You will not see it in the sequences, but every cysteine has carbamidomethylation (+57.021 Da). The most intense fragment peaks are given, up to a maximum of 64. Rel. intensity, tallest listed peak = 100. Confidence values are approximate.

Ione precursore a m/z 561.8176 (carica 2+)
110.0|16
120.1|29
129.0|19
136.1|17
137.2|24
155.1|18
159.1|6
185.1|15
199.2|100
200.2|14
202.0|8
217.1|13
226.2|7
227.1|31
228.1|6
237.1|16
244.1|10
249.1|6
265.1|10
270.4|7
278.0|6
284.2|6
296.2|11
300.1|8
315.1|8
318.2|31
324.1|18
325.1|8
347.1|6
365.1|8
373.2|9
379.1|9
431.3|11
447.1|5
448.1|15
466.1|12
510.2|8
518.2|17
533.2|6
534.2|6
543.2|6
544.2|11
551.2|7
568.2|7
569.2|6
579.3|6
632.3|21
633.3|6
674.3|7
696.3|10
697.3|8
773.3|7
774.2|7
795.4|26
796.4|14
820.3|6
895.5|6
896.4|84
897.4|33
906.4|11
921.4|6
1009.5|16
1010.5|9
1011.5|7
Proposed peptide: LLTYNSLYK[Label:13C(6)15N(2)], 99%
Elemental formula: C47[13C]6H83N9[15N]2O15
Theoretical neutral mass: 1121.6212 Da
Error: -0.5 ppm
Explained intensity: 52%
Bond coverage: 8 of 8
Neutral mass: 1121.621 Da
Residues the ladder does not order: none
Fragment annotation:
imm. Y	136.1
y1-H2O+	137.2
y1+	155.1
a2+	199.2
b2+	227.1
y2-H2O+ or a3+	300.1
y2+	318.2
y3+	431.3
y4+	518.2
y5+	632.3
y5+ isotope	633.3
b6-H2O+	674.3
y6+	795.4
y6+ isotope	796.4
y7+	896.4
y7+ isotope	897.4
y8+	1009.5
y8+ isotope	1010.5

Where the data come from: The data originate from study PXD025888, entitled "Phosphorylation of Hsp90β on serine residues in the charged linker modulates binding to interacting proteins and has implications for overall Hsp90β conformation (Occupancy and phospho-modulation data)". This one is from Homo sapiens. Analysis was carried out on Orbitrap Fusion. MS2 resolution: low (0.5 m/z tolerance).